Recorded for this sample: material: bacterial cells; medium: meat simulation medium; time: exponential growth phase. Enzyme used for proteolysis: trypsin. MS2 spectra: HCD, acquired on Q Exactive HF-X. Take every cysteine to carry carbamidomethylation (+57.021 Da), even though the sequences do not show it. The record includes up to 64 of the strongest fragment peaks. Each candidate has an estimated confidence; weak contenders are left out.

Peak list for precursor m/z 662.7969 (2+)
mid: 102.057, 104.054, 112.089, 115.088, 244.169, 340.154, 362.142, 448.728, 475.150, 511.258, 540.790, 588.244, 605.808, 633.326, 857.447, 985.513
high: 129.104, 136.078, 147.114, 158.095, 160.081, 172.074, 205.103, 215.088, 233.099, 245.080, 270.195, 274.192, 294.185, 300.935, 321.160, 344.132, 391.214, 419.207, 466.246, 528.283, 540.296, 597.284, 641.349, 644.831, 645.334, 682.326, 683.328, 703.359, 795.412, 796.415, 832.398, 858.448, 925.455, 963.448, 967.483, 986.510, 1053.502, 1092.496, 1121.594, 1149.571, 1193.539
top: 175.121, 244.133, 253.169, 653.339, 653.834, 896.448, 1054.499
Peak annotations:
y1: 175.121
y2: 274.192
y4: 540.296
y5: 703.359
y6: 832.398
y7: 963.448
y8: 1092.496
y9: 1193.539
b2: 233.099
b3: 362.142
y1-NH3: 158.095
b2-H2O: 215.088
b3-H2O: 344.132
a2: 205.103
immonium E: 102.057
immonium M: 104.054
immonium R-NH3: 112.089
immonium Y: 136.078
Rank 1: MTEMEYHEVR (confidence 0.99)
PTMs: none; Calculated mass: 1323.5588 Da; Precursor error: +15.5 ppm; Organism: Carnobacterium maltaromaticum
Probable second peptide in the scan: LREEISEQYR (2+, m/z 661.85): b2 270.195, y3 466.246, b4 528.283, y5 682.326, y6 795.412, b7 857.447, b8 985.513, y8 1053.502